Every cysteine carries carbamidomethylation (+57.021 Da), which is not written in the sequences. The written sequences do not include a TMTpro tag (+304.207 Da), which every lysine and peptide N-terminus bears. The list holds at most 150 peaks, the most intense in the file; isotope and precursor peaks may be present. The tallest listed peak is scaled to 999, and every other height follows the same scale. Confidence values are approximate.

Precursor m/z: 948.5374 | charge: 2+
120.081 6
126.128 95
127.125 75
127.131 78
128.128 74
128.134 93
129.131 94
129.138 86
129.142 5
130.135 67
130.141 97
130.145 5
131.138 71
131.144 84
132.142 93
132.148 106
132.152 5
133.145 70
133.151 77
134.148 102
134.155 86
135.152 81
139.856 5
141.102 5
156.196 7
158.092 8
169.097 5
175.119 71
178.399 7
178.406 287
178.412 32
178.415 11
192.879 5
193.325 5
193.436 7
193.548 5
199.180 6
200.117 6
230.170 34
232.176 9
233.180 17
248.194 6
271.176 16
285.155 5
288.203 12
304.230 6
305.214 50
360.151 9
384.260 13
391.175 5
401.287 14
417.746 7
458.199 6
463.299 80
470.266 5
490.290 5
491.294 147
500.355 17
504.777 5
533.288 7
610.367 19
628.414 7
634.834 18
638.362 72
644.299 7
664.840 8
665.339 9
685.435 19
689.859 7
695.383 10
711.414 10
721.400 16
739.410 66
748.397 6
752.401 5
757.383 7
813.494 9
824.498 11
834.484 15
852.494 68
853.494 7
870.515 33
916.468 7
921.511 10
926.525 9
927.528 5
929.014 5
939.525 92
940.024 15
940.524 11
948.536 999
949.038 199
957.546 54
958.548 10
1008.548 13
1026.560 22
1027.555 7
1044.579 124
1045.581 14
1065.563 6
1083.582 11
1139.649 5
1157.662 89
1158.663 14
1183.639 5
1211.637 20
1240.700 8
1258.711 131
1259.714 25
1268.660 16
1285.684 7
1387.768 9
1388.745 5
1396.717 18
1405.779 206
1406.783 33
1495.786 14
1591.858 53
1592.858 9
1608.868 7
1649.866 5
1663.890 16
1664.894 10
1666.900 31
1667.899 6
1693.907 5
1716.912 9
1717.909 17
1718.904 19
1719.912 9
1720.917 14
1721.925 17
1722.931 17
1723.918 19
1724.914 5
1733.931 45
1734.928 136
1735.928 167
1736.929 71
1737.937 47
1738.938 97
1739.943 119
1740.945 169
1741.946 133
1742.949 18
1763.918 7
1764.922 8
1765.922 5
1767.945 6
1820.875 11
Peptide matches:
- WFTLSSGQGQVLLR (high)
Modifications: only the fixed ones
Chemical formula: C81[13C]7H139N21[15N]2O23
Theoretical neutral mass: 1895.0590 Da
Precursor mass error: +0.7 ppm
Matched intensity: 70%
Protein: Extended synaptotagmin-1 (ESYT1, Q9BSJ8)
Protein positions: 894-907
Measured neutral mass: 1895.060 Da
Marked peaks: 120.08 Imm-F | 126.13 tag reporter | 127.13 tag reporter | 127.13 tag reporter | 128.13 tag reporter | 128.13 tag reporter | 129.13 tag reporter | 129.14 tag reporter | 129.14 tag reporter | 130.14 tag reporter | 130.14 tag reporter | 130.15 tag reporter | 131.14 tag reporter | 131.14 tag reporter | 132.14 tag reporter | 132.15 tag reporter | 132.15 tag reporter | 133.15 tag reporter | 133.15 tag reporter | 134.15 tag reporter | 134.16 tag reporter | 135.15 tag reporter | 158.09 y1-NH3 | 175.12 y1 | 271.18 y2-NH3 | 285.16 int. GQV | 288.20 y2 | 305.21 tag ion | 360.15 int. SSGQ | 384.26 y3-NH3 | 401.29 y3 | 463.30 a1 | 491.29 b1 | 500.36 y4 | 610.37 a2 | 628.41 y5 | 638.36 b2 | 685.44 y6 | 711.41 a3 | 721.40 b3-H2O | 739.41 b3 | 813.49 y7 | 824.50 a4 | 834.48 b4-H2O | 852.49 b4 | 853.49 b4 M+1 | 870.52 y8 | 921.51 b5-H2O | 939.53 b5 | 940.52 b5 M+1 | 948.54 parent 2+ | 949.04 parent 2+ M+1 | 957.55 y9 | 958.55 y9 M+1 | 1008.55 b6-H2O | 1026.56 b6 | 1027.56 b6 M+1 | 1044.58 y10 | 1045.58 y10 M+1 | 1065.56 b7-H2O | 1083.58 b7 | 1139.65 y11-H2O | 1157.66 y11 | 1158.66 y11 M+1 | 1183.64 a8 | 1211.64 b8 | 1240.70 y12-H2O | 1258.71 y12 | 1259.71 y12 M+1 | 1268.66 b9 | 1387.77 y13-H2O | 1388.75 y13-NH3 | 1396.72 b10 | 1405.78 y13 | 1406.78 y13 M+1 | 1495.79 b11 | 1608.87 b12

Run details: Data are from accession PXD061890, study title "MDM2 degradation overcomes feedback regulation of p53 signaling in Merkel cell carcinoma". The sample material stems from Homo sapiens. Proteins were subjected to digestion with trypsin. Run on Orbitrap Fusion Lumos, fragmented with HCD.